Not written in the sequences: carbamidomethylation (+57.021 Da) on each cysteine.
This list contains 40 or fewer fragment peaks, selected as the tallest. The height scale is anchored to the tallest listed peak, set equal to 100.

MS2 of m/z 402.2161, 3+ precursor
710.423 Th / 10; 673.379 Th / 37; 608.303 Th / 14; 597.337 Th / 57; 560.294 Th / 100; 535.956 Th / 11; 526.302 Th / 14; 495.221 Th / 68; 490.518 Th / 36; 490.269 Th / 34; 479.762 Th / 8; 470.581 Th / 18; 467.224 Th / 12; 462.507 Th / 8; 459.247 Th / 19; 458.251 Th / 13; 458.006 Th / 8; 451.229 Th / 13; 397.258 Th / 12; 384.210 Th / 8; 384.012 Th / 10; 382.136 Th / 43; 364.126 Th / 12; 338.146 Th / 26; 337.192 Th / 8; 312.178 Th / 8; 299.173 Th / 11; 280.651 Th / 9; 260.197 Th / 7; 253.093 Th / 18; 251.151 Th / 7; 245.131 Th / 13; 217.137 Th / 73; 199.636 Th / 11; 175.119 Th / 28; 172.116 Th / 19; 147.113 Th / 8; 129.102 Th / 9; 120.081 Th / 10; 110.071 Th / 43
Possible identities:
  HDELLAEHIK	secure, 99%
Modifications: none
Chemical formula: C53H85N15O17
Monoisotopic mass: 1203.6248 Da
Intensity explained: 43%
Backbone bonds with an ion: 8 of 9
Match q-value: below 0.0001
Protein: Integrator complex subunit 3 (Ints3, Q7TPD0)
Location: 882-891
Species: Mus musculus
Order not shown by the fragments: H1-D2
Assigned peaks:
  495.221 b4
  597.337 y5
  382.136 b3
  110.071 imm(H)
  338.146 internal-AEH
  253.093 b2
  526.302 y4
  608.303 b5
  451.229 internal-LAEH
  467.224 a4
  397.258 y3
  364.126 b3-H2O
  299.173 y5²⁺
  710.423 y6
  129.102 y1-H2O
  147.113 y1
  260.197 y2

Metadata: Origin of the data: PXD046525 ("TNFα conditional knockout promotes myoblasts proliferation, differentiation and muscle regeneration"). Sample from Mus musculus. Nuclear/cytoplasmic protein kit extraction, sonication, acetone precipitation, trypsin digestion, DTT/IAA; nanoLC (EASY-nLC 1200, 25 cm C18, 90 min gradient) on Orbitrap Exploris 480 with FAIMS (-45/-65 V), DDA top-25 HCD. Conditions of this sample: material: primary myoblasts; genotype: floxed control (Tnf flox); time: 2 days differentiation; extract: nuclear protein fraction. Proteolysis: trypsin. Mass spectrometer Orbitrap Exploris 480, fragmentation HCD.